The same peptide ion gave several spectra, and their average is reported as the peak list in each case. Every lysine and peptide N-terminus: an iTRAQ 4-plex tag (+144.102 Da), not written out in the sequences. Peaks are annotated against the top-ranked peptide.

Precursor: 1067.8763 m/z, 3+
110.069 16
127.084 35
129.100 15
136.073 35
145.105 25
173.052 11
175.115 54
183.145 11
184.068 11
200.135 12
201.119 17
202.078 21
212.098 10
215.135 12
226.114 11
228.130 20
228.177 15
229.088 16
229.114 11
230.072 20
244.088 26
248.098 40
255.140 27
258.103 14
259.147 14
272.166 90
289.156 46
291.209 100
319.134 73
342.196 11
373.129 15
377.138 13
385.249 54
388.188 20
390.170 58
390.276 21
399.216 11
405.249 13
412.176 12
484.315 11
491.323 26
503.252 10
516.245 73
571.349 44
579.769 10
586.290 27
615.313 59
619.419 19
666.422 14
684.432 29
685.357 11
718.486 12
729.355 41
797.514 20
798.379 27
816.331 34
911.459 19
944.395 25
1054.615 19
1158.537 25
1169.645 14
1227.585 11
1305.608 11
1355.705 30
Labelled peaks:
  145.105 whole tag
  175.115 y1
  184.068 internal-NS-H2O
  200.135 internal-QV-CO
  201.119 internal-SI
  202.078 internal-NS
  228.130 internal-QV
  229.088 internal-NN
  230.072 internal-ND
  244.088 internal-DQ
  255.140 y2-NH3
  258.103 internal-EQ
  259.147 b1
  272.166 y2
  373.129 internal-EDQ
  377.138 internal-NDF
  385.249 y3
  388.188 b2
  484.315 y4
  516.245 b3
  571.349 y5
  615.313 b4
  666.422 y6-H2O
  684.432 y6
  729.355 b5
  797.514 y7
  798.379 b6-H2O
  911.459 b7-H2O
  1054.615 y9
  1158.537 b9
  1169.645 y10
  1305.608 b10
  1355.705 y12
Possible sequences: {"NEQVNSINDFISNNLGEDQEILSVIPR": "99%"}
Chemical formula: C134[13C]3H221N38[15N]O49
Calculated monoisotopic mass: 3200.6071 Da
Share of listed intensity explained: 55%
Bond coverage: 17 of 26

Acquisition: Source organism: Plasmodium falciparum. Dissociation method: HCD.